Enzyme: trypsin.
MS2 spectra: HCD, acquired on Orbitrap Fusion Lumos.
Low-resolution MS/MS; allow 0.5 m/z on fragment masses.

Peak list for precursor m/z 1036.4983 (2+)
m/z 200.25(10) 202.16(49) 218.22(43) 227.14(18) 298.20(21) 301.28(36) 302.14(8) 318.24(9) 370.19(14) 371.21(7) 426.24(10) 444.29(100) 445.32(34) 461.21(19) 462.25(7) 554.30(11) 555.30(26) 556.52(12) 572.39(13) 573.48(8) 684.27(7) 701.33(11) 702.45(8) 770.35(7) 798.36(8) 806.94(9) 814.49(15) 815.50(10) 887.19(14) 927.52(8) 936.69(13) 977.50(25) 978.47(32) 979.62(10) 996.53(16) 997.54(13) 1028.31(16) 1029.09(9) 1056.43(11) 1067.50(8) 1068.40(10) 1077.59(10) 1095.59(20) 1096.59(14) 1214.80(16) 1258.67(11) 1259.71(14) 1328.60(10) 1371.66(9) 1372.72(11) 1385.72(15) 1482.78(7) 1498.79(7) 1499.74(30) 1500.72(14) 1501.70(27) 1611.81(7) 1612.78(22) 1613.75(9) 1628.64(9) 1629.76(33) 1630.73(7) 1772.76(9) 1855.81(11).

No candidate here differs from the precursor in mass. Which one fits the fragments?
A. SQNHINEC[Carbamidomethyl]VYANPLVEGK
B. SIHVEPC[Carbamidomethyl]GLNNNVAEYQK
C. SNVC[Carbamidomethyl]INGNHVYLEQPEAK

Candidate C. Compare the matched b and y ions: 0 for A, 2 for B and 18 for C.

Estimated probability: 99%
Annotated peaks:
m/z 218.22: y2
m/z 444.29: y4
m/z 572.39: y5
m/z 701.33: y6
m/z 814.49: y7
m/z 977.50: y8
m/z 1498.79: y13
m/z 202.16: b2
m/z 301.28: b3
m/z 461.21: b4
m/z 996.53: b9
m/z 1095.59: b10
m/z 1258.67: b11
m/z 1371.66: b12
m/z 200.25: y2-H2O
m/z 426.24: y4-H2O
m/z 554.30: y5-H2O
m/z 555.30: y5-NH3
m/z 978.47: b9-H2O
m/z 1077.59: b10-H2O
m/z 1482.78: b13-H2O
m/z 445.32: y4 13C
m/z 462.25: b4 13C
m/z 815.50: y7 13C
m/z 979.62: b9-H2O 13C
m/z 997.54: b9 13C
m/z 1096.59: b10 13C